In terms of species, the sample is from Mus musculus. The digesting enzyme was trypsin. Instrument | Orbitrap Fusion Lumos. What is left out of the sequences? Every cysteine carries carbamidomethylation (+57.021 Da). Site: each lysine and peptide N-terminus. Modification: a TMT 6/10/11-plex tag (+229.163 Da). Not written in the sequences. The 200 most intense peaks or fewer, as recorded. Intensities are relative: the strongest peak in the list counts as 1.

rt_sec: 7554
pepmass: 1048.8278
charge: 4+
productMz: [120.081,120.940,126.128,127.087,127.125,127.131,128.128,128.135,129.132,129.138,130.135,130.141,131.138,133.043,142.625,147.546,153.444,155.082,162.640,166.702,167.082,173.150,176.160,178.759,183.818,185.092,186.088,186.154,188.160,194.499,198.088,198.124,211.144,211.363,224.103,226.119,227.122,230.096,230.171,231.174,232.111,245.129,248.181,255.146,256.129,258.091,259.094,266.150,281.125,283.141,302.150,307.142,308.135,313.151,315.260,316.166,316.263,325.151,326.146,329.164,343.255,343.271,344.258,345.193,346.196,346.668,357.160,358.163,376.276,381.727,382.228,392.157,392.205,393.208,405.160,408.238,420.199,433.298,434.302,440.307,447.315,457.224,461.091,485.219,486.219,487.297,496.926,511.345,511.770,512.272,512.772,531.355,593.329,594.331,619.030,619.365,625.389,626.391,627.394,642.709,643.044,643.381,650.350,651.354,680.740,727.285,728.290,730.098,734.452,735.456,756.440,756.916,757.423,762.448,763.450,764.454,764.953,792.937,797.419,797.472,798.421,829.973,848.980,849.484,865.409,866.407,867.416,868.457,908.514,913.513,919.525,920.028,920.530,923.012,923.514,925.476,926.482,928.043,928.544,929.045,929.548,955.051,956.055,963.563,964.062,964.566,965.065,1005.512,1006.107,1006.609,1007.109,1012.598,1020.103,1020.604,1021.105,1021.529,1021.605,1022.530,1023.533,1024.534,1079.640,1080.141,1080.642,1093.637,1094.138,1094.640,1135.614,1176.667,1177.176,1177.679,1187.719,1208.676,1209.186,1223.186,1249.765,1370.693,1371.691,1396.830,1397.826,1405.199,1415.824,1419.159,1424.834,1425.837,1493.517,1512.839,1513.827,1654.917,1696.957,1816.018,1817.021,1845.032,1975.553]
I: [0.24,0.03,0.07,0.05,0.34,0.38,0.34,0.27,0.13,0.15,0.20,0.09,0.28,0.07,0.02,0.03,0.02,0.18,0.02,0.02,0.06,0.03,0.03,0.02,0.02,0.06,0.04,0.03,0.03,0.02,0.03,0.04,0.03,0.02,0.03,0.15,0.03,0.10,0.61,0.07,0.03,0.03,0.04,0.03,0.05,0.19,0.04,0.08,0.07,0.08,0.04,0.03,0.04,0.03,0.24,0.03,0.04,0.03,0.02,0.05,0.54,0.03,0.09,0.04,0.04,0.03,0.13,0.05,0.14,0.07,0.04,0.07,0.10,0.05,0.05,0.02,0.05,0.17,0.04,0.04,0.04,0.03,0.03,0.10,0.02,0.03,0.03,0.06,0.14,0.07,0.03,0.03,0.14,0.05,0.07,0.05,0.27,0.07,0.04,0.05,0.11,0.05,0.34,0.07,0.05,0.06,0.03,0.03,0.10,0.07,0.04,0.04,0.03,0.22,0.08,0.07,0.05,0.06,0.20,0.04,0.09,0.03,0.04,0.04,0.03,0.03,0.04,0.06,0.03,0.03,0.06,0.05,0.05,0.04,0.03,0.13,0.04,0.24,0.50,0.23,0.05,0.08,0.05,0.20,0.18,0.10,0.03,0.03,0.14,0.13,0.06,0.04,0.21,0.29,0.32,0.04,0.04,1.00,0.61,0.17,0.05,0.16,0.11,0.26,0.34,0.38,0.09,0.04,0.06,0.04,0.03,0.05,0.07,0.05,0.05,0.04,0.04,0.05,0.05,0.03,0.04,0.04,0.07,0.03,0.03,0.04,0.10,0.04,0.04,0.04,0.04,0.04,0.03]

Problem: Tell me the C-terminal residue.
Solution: It is lysine (K).

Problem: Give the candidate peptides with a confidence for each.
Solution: LPANHPLLTGQRVLDALFPCVQGGTTAIPGAFGCGK
Chance of being right: 99%

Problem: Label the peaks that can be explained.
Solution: 376.276 y1 +K | 433.298 y2 +G | 593.329 y3 +C | 650.350 y4 +G | 797.419 y5 +F | 868.457 y6 +A | 925.476 y7 +G | 1022.530 y8 +P | 511.770 y8++ | 1135.614 y9 +I | 343.255 b1 +L | 440.307 b2 +P | 511.345 b3 +A | 625.389 b4 +N | 762.448 b5 +H | 381.727 b5++ | 928.043 b15++ | 619.030 b15+++ | 963.563 b16++ +A | 642.709 b16+++ | 1020.103 b17++ +L | 1093.637 b18++ +F | 1005.512 y8-NH3 | 919.525 b15-NH3++ | 955.051 b16-NH3++ | 315.260 a1 | 734.452 a5 | 127.087 PG-CO internal | 155.082 PG internal | 186.088 AN internal | 211.144 PL internal | 226.119 PGA internal | 230.096 PC-CO internal | 245.129 FP internal | 258.091 PC internal | 283.141 PAN internal | 357.160 PCV internal | 405.160 FPC internal | 420.199 PANH internal | 485.219 PCVQ internal | 120.081 immonium F | 133.043 immonium C(cam) | 230.171 cleaved tag | 126.128 tag reporter | 127.125 tag reporter | 127.131 tag reporter | 128.128 tag reporter | 128.135 tag reporter | 129.132 tag reporter | 129.138 tag reporter | 130.135 tag reporter | 130.141 tag reporter | 131.138 tag reporter | 227.122 PGA internal M+1 | 231.174 cleaved tag M+1 | 259.094 PC internal M+1 | 316.263 a1 M+1 | 344.258 b1 M+1 | 358.163 PCV internal M+1 | 382.228 b5++ M+1 | 434.302 y2 M+1 | 486.219 PCVQ internal M+1 | 512.272 y8++ M+1 | 512.772 y8++ M+2 | 594.331 y3 M+1 | 619.365 b15+++ M+1 | 626.391 b4 M+1 | 627.394 b4 M+2 | 643.044 b16+++ M+1 | 643.381 b16+++ M+2 | 651.354 y4 M+1 | 735.456 a5 M+1 | 763.450 b5 M+1 | 764.454 b5 M+2 | 798.421 y5 M+1 | 920.028 b15-NH3++ M+1 | 920.530 b15-NH3++ M+2 | 926.482 y7 M+1 | 928.544 b15++ M+1 | 929.045 b15++ M+2 | 929.548 b15++ M+3 | 964.062 b16++ M+1 | 964.566 b16++ M+2 | 965.065 b16++ M+3 | 1020.604 b17++ M+1 | 1021.105 b17++ M+2 | 1021.605 b17++ M+3 | 1023.533 y8 M+1 | 1024.534 y8 M+2 | 1094.138 b18++ M+1 | 1094.640 b18++ M+2

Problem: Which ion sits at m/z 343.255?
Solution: What appears at m/z 343.255 is b1, namely the first residue (L), charge 1+.

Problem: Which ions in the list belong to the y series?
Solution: y1, y2, y3, y4, y5, y6, y7, y8 and y9.

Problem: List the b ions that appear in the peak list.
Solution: b1, b2, b3, b4, b5, b15, b16, b17 and b18.